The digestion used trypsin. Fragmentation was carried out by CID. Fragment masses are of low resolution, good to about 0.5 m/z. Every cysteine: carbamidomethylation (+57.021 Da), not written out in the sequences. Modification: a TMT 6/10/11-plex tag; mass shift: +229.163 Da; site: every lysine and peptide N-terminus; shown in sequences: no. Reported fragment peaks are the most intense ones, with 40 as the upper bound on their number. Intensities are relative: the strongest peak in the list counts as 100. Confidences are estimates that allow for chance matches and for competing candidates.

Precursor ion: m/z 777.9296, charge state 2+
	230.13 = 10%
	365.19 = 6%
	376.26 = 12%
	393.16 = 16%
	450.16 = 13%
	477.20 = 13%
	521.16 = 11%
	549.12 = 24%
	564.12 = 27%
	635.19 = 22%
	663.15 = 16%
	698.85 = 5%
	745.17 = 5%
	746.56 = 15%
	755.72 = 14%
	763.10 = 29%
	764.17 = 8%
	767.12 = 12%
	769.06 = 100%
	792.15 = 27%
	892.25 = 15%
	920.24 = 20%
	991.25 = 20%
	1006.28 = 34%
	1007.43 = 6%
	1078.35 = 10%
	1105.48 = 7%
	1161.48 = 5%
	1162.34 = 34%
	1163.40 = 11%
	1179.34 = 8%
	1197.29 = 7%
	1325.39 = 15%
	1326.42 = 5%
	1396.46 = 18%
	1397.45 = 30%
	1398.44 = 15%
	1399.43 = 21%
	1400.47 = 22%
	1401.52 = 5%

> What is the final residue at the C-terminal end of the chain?
Lysine (K).

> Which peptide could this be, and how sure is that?
YGVNEQASTK (confidence 99%)

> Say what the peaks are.
ion	m/z
y1	376.26
y2	477.20
y3	564.12
y4	635.19
y5	763.10
y6	892.25
y7	1006.28
y8	1105.48
y9	1162.34
b1	393.16
b2	450.16
b3	549.12
b4	663.15
b5	792.15
b6	920.24
b7	991.25
b8	1078.35
b9	1179.34
y5-H2O	745.17
b9-H2O	1161.48
a1	365.19
a3	521.16
prec-H2O++	769.06
y7 isotope	1007.43
y9 isotope	1163.40

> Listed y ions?
y1, y2, y3, y4, y5, y6, y7, y8 and y9.